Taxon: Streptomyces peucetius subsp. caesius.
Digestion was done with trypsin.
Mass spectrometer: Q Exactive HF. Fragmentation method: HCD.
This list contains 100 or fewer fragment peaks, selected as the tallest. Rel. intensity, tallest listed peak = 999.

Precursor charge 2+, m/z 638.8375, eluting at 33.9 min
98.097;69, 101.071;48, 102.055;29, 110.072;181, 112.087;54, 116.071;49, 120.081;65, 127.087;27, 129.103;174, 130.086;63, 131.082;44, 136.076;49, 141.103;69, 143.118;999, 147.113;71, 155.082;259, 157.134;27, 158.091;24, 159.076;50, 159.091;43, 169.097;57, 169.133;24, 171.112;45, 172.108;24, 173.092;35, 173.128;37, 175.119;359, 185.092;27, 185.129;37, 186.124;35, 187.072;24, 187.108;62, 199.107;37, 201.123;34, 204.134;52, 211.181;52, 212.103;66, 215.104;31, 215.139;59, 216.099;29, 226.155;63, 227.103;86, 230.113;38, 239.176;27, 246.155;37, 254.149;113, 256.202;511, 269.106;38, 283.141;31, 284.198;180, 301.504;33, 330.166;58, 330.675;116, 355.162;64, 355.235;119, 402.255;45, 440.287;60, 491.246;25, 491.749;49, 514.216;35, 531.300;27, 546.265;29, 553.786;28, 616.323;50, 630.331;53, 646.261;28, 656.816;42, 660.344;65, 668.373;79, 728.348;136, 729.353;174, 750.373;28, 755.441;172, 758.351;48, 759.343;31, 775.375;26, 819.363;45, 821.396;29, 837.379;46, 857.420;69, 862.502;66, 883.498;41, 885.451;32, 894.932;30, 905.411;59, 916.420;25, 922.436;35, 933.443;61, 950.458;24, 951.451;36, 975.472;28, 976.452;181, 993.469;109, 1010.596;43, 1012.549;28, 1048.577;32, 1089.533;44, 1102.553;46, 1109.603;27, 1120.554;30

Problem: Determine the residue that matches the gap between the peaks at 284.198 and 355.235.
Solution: Gap 71.037: alanine (A), residue mass 71.037.

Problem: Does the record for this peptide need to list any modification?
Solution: Yes. Modification entry: carbamidomethylation on the N-terminus.

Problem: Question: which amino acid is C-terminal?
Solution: R (arginine).

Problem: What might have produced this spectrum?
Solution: [Carbamidomethyl]-IIAFDEEARR (0.85)

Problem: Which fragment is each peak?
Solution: Imm-E = 102.055 | Imm-R-NH3 = 112.087 | Imm-F = 120.081 | a1 = 143.118 | int IA-CO = 157.134 | y1-NH3 = 158.091 | b1 = 171.112 | y1 = 175.119 | int IA = 185.129 | a2 = 256.202 | b2 = 284.198 | y5(2+) = 330.675 | b3 = 355.235 | y3 = 402.255 | y4 = 531.300 | y9(2+) = 553.786 | precursor-NH3(2+) = 630.331 | y5 = 660.344 | y6-NH3 = 758.351 | y6 = 775.375 | y7-NH3 = 905.411 | y7 = 922.436 | y8-H2O = 975.472 | y8-NH3 = 976.452 | y8 = 993.469 | y9-NH3 = 1089.533 | b9 = 1102.553

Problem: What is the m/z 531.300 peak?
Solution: What appears at m/z 531.300 is y4, namely the last 4 residues (EARR), charge 1+.

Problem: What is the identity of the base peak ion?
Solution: m/z 143.118 corresponds to a1, i.e. the first residue (I), charge 1+, minus CO.